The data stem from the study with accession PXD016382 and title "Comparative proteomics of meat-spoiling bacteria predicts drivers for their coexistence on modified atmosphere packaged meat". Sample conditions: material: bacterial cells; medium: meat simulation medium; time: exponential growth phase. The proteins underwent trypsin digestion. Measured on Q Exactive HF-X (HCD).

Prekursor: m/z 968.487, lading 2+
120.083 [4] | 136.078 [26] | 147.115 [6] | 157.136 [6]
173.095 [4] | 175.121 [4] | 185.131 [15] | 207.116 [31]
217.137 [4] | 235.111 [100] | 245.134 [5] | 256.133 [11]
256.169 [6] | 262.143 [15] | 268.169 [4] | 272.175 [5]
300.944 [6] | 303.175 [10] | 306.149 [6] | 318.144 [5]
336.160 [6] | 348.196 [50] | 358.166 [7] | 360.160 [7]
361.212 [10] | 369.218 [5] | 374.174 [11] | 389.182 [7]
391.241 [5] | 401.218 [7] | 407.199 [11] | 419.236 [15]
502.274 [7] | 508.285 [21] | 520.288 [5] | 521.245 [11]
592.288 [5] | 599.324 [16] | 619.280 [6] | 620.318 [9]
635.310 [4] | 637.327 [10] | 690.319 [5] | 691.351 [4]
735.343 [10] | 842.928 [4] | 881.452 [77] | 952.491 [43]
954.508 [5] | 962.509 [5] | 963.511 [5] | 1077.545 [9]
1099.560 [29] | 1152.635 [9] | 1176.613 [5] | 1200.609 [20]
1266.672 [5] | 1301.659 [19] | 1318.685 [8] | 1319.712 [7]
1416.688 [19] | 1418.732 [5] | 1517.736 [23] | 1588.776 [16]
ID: YAIATDTTFAPFEFVDK - 99%
Bond coverage: 14 of 16
Protein: Glutamine ABC transporter substrate-binding protein GlnH (BTBSAS_90038, A0A1D2L6T5)
Organism: Brochothrix thermosphacta
Observed mass: 1934.959 Da
Residues whose order the peaks leave open: Y1-A2, P11-F12
Ion assignments: y1 = 147.115, y2 = 262.143, y3 = 361.212, y4 = 508.285, y5 = 637.327, y7 = 881.452, y8 = 952.491, y9 = 1099.560, y10 = 1200.609, y11 = 1301.659, y12 = 1416.688, y13 = 1517.736, y14 = 1588.776, b2 = 235.111, b3 = 348.196, b4 = 419.236, b5 = 520.288, b6 = 635.310, y15-NH3^2+ = 842.928, b5-H2O = 502.274, a2 = 207.116, a4 = 391.241, internal-AI-CO = 157.136, internal-AT = 173.095, internal-AI = 185.131, internal-AIA = 256.169, internal-PFE = 374.174, internal-PFEF = 521.245, internal-PFEFV = 620.318, internal-PFEFVD = 735.343, immonium F = 120.083, immonium Y = 136.078
Apparently also in the isolation window: IDELM(ox)AAVDSYIPTPER, charge 2, m/z 968.49; its peaks: y1 = 175.121, b3 = 358.166, y3 = 401.218, y5 = 599.324, y8 = 962.509, y10 = 1176.613, y12 = 1318.685